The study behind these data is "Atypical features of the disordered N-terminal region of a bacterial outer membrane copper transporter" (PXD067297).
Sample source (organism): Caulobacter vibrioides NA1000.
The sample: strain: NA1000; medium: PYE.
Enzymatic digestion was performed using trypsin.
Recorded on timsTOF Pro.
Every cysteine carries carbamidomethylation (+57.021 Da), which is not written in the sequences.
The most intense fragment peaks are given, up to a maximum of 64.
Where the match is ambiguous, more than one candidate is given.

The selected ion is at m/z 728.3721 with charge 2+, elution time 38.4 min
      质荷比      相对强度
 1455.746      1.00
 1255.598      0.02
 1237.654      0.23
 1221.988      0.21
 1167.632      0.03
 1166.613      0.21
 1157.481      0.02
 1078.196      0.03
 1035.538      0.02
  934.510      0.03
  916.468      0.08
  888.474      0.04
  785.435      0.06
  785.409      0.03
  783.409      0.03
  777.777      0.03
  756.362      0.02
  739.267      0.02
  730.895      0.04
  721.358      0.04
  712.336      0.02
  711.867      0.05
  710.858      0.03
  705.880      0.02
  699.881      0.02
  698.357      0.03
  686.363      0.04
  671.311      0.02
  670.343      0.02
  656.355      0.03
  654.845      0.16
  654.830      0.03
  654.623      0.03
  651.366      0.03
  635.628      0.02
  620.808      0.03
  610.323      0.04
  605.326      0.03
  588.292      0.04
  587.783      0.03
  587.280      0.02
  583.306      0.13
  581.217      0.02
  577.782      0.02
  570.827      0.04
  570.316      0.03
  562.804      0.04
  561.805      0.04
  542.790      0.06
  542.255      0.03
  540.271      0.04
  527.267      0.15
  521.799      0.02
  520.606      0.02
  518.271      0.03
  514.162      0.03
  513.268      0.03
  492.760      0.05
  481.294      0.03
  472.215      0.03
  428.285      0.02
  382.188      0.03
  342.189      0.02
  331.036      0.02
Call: AFRPDVVMHLAAE, probability 99%
PTMs: none | Monoisotopic mass: 1454.7340 Da | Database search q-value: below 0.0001 | From protein: dTDP-glucose 4,6-dehydratase (rfbB, A0A0H3CDX1) | Residues: 76-88 | Species: Caulobacter vibrioides | Specificity: one end was not made by the enzyme
Peak assignments:
1237.654 b11
1166.613 b10
654.845 b12²⁺
527.267 b9²⁺
916.468 b8
785.435 b7
540.271 y5
888.474 a8
610.323 b11-H2O²⁺
686.363 b6
382.188 internal-MHL
518.271 b9-H2O²⁺
671.311 y6
1035.538 b9-H2O